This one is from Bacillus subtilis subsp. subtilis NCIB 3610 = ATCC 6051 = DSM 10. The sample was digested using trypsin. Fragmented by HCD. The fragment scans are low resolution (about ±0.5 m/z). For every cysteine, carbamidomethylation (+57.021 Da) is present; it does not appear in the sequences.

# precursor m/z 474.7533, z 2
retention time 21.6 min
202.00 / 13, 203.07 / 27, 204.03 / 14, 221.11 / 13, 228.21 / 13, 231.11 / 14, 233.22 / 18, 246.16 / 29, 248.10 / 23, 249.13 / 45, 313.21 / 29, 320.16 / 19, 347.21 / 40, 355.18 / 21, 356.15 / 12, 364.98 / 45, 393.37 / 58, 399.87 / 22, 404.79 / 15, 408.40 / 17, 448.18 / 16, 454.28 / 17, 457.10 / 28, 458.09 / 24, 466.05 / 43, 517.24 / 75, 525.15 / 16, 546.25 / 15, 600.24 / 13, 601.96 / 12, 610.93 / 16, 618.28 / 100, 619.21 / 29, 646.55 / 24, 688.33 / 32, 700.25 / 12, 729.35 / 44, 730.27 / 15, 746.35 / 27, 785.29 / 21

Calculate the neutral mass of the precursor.
Neutral mass: 947.492 Da; formula: (m/z − 1.00728) × 2.

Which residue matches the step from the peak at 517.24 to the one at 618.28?
The spacing comes out at 101.04. That corresponds to threonine (T), residue mass 101.05.

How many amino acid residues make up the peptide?
A total of 9 residues.

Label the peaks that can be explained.
mz,ion
203.07,b2
228.21,y2-18
246.16,y2
347.21,y3
466.05,prec-18^2
517.24,y5
618.28,y6
619.21,y6 M+1
729.35,y7-17
730.27,y7-17 M+1
746.35,y7
785.29,b8-17

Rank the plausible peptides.
DSQTGLTVK, near certain

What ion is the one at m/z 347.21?
mz=347.21; ion=y3; description=the last 3 residues (TVK), charge 1+

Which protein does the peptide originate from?
Stage IV sporulation protein FA (spoIVFA, P26936), residues 192 to 200.

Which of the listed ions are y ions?
y2, y3, y5, y6 and y7.